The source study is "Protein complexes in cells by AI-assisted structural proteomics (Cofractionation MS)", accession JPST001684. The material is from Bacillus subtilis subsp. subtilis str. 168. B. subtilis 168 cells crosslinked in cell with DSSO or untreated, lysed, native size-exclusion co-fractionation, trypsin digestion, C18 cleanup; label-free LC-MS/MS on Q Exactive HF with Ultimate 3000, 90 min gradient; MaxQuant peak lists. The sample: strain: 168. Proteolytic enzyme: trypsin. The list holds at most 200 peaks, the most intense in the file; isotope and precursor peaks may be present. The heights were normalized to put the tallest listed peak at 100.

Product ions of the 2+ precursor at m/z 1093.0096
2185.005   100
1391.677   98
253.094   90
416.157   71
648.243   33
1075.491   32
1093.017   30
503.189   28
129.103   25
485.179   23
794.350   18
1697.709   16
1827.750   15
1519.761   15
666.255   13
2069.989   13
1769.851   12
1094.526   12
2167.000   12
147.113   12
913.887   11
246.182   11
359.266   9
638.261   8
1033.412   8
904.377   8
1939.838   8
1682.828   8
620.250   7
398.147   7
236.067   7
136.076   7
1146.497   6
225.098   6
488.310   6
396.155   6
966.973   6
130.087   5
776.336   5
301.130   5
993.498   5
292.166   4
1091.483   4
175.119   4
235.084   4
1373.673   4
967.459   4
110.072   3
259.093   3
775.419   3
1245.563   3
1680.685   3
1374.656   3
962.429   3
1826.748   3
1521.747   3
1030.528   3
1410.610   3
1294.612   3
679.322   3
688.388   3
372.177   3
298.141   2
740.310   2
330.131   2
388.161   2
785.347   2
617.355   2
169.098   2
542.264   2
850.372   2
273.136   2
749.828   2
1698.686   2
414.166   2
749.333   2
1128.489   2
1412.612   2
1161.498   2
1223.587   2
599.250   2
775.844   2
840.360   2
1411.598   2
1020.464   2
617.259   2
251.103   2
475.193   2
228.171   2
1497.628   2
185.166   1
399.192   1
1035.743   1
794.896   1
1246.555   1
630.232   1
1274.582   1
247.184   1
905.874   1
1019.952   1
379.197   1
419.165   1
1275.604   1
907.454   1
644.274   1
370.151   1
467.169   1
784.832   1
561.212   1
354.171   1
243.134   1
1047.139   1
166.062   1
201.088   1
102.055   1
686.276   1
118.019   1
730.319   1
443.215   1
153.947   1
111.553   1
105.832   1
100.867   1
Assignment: DHYSYKPAETSMSAEELVK
Match confidence: firm, 99%
Mods: none
Chemical formula: C95H145N23O34S
Theoretical neutral mass: 2184.0045 Da
Error: +0.1 ppm
Bond coverage: 16 of 18
Taxon: Bacillus subtilis
Observed mass: 2184.005 Da
Order taken from the database: E9-T10, S11-M12
Fragment assignments: 102.055 (imm. E), 110.072 (imm. H), 129.103 (y1-H2O+), 130.087 (y1-NH3+), 136.076 (imm. Y), 147.113 (y1+), 169.098 (int(PA)), 201.088 (int(AE)), 225.098 (a2+), 228.171 (y2-H2O+), 235.084 (b2-H2O+), 243.134 (int(EL)), 246.182 (y2+), 247.184 (y2+ isotope), 251.103 (int(YS)), 253.094 (b2+), 259.093 (int(EE)), 273.136 (int(HY-CO)), 292.166 (int(YK)), 298.141 (int(PAE)), 301.130 (int(HY)), 330.131 (int(AEE)), 359.266 (y3+), 372.177 (int(EEL)), 379.197 (int(SYK)), 388.161 (a3+), 396.155 (int(YSY-H2O)), 398.147 (b3-H2O+), 414.166 (int(YSY)), 416.157 (b3+), 443.215 (int(AEEL)), 475.193 (a4+), 485.179 (b4-H2O+), 488.310 (y4+), 503.189 (b4+), 542.264 (int(YSYK)), 617.259 (int(PAETSM)), 617.355 (y5+), 638.261 (a5+), 648.243 (b5-H2O+), 666.255 (b5+), 688.388 (y6+), 740.310 (b13-H2O++), 749.333 (b13++), 749.828 (b13++ isotope), 775.419 (y7+), 775.844 (b14-H2O++), 776.336 (b6-H2O+), 784.832 (b14++), 794.350 (b6+), 840.360 (b15-H2O++), 913.887 (b16++), 962.429 (b8+), 966.973 (y17++), 993.498 (y9+), 1019.952 (b18++), 1093.017 (parent++), 1223.587 (y11+), 1294.612 (y12+), 1373.673 (y13-H2O+), 1374.656 (y13-NH3+), 1391.677 (y13+), 1410.610 (b12+), 1497.628 (b13+), 1519.761 (y14+), 1680.685 (b15-NH3+), 1682.828 (y15+), 1697.709 (b15+), 1769.851 (y16+), 1826.748 (b16+), 1939.838 (b17+), 2069.989 (y18+), 2185.005 (parent+)